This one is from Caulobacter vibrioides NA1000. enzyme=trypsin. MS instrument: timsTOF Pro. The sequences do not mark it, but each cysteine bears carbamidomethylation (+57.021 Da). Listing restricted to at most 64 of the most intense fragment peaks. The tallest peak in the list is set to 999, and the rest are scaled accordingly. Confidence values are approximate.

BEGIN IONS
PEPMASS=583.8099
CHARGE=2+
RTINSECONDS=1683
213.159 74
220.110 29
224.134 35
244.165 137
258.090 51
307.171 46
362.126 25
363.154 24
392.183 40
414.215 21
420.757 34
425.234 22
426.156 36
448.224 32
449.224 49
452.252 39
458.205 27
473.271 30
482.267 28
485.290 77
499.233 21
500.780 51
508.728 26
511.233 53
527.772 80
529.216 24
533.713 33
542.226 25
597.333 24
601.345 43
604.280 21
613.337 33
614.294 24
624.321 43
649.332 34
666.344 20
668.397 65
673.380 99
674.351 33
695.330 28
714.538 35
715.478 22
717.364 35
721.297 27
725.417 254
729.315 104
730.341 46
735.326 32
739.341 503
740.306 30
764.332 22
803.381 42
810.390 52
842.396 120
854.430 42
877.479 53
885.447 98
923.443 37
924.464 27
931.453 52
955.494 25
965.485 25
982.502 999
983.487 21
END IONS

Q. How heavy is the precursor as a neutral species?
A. The neutral mass is 1165.605 Da, from (m/z − 1.00728) × 2.

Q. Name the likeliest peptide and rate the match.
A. LAPCGPVLDPK
Estimated confidence: probable, 90%

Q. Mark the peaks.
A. y9 (982.502); y7 (725.417); y2 (244.165); y8 (885.447); y6 (668.397); int(PCGPV) (511.233); int(PCGPVL) (624.321); b5 (499.233)

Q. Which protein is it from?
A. Bifunctional glutamine synthetase adenylyltransferase/adenylyl-removing enzyme (glnE, Q9A4S7), residues 36 to 46.